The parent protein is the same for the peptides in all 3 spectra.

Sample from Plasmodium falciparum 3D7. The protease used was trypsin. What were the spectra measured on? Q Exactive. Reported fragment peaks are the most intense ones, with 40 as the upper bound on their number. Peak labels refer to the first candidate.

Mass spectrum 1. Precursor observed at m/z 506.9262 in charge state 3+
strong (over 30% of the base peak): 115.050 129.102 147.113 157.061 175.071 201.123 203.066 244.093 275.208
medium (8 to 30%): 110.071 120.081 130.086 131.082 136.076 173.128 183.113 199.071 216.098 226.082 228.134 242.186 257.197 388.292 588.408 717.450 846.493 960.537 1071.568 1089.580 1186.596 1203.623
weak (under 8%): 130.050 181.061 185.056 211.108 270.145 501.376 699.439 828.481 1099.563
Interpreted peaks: 129.10 (y1-H2O); 175.07 (a2); 203.07 (b2); 201.12 (internal-SL); 275.21 (y2); 147.11 (y1); 244.09 (internal-NE); 588.41 (y5); 130.09 (y1-NH3); 216.10 (internal-NE-CO); 960.54 (y8); 226.08 (internal-NE-H2O); 1203.62 (y10); 228.13 (internal-IN); 388.29 (y3); 717.45 (y6); 242.19 (internal-IK); 1089.58 (y9); 183.11 (internal-SL-H2O); 846.49 (y7); 257.20 (y2-H2O); 173.13 (internal-SL-CO); 1071.57 (y9-H2O); 1186.60 (y10-NH3); 828.48 (y7-H2O); 501.38 (y4); 699.44 (y6-H2O); 185.06 (b2-H2O)
Putative peptide: SDINENEESLIKK
Posterior probability: 0.99

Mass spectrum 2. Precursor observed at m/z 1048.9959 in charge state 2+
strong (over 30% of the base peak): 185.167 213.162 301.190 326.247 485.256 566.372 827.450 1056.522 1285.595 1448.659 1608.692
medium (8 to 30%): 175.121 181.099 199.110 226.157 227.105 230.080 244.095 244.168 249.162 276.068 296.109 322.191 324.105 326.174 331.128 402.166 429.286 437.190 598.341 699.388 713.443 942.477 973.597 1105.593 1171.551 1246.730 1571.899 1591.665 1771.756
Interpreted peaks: 213.16 (b2); 485.26 (y3); 185.17 (a2); 1608.69 (y12); 1448.66 (y11); 1285.60 (y10); 827.45 (y6); 326.25 (b3); 1056.52 (y8); 175.12 (y1); 1771.76 (y13); 324.11 (internal-YC(cam)); 322.19 (y2); 1171.55 (y9); 296.11 (internal-YC(cam)-CO); 699.39 (y5); 598.34 (y4); 244.10 (internal-DQ); 437.19 (internal-LYC(cam)); 1591.67 (y12-NH3); 230.08 (internal-ND); 942.48 (y7)
Putative peptide: VLLYC(cam)YNDNDQTIYFR
Posterior probability: 0.99
Looks chimeric with: ASQDINSYLSWFQQKPGK, charge 2, m/z 1049.03; its peaks: 301.19 (y3); 402.17 (b4); 429.29 (y4); 1105.59 (y9)

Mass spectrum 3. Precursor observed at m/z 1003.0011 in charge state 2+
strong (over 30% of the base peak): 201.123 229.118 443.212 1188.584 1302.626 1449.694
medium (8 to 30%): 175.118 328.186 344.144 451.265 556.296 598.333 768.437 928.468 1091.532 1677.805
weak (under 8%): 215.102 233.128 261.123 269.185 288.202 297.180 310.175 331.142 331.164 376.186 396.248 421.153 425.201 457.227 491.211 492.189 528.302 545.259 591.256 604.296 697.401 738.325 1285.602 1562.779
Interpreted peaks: 1188.58 (y9); 229.12 (b2); 201.12 (a2); 1302.63 (y10); 443.21 (b4); 1449.69 (y11); 328.19 (b3); 598.33 (y4); 175.12 (y1); 928.47 (y7); 451.27 (y3); 1677.81 (y13); 768.44 (y6); 556.30 (b5); 1091.53 (y8); 376.19 (internal-DLF); 492.19 (internal-PYC(cam)A); 421.15 (internal-PYC(cam)); 697.40 (y5); 1562.78 (y12); 288.20 (y2); 591.26 (internal-PYC(cam)AV); 215.10 (internal-VD); 528.30 (a5); 233.13 (internal-PY-CO); 425.20 (b4-H2O); 1285.60 (y10-NH3); 738.33 (internal-PYC(cam)AVF); 261.12 (internal-PY); 310.18 (b3-H2O); 331.14 (internal-C(cam)AV)
Putative peptide: DLVDLFNPYC(cam)AVFYIR
Posterior probability: 0.99

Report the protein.
BRIX domain, putative (PF3D7_0819100, Q8IB26).

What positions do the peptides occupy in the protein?
SDINENEESLIKK (35-47), DLVDLFNPYCAVFYIR (68-83), VLLYCYNDNDQTIYFR (202-217).

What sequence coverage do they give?
Coverage: 45 of 295 residues, 15%.